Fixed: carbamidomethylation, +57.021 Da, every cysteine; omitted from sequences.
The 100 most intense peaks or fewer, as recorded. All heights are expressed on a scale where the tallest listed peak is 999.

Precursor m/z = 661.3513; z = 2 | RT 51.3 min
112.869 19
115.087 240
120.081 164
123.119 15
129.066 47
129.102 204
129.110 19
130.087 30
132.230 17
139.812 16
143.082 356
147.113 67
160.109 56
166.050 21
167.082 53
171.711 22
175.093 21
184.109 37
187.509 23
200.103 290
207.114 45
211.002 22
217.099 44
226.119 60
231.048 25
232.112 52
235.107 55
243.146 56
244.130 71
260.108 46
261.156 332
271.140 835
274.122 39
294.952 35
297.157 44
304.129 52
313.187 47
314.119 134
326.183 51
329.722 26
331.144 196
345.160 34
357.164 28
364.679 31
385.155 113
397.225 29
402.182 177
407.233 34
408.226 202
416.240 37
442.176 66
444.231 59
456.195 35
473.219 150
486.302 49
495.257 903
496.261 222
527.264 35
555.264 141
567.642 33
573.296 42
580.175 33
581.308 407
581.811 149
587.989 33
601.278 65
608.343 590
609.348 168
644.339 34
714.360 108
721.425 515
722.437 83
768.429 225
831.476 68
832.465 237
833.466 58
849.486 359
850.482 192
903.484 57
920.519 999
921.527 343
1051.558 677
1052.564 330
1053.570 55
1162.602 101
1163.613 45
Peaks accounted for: 147.113: y1 | 261.156: y2 | 408.226: y3 | 495.257: y4 | 608.343: y5 | 721.425: y6 | 849.486: y7 | 920.519: y8 | 1051.558: y9 | 143.082: b2 | 271.140: b3 | 402.182: b4 | 473.219: b5 | 601.278: b6 | 714.360: b7 | 129.102: y1-H2O | 130.087: y1-NH3 | 244.130: y2-NH3 | 831.476: y7-H2O | 832.465: y7-NH3 | 416.240: y7-H2O^2 | 1162.602: y10-NH3 | 581.308: y10-H2O^2 | 385.155: b4-NH3 | 456.195: b5-NH3 | 115.087: a2 | 243.146: a3 | 200.103: int(AQ) | 207.114: int(SF-CO) | 217.099: int(SF-H2O) | 232.112: int(QM-CO) | 235.107: int(SF) | 260.108: int(QM) | 313.187: int(AQI) | 331.144: int(AQM) | 444.231: int(MAQI) | 120.081: Imm-F | 496.261: y4 M+1 | 581.811: y10-H2O^2 M+1 | 609.348: y5 M+1 | 833.466: y7-NH3 M+1 | 850.482: y7 M+1 | 921.527: y8 M+1 | 1052.564: y9 M+1 | 1053.570: y9 M+2 | 1163.613: y10-NH3 M+1
Leading candidate: AAQMAQILSFNK (prob. 0.99)
Modified residues: none | Chemical formula: C58H96N16O17S | Mass error: +1.5 ppm | From protein: Serpin B6 (SERPINB6, P35237) | Measured neutral mass: 1320.688 Da | Stretches of unproven order: none

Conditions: Organism: Homo sapiens. Fragmented using HCD.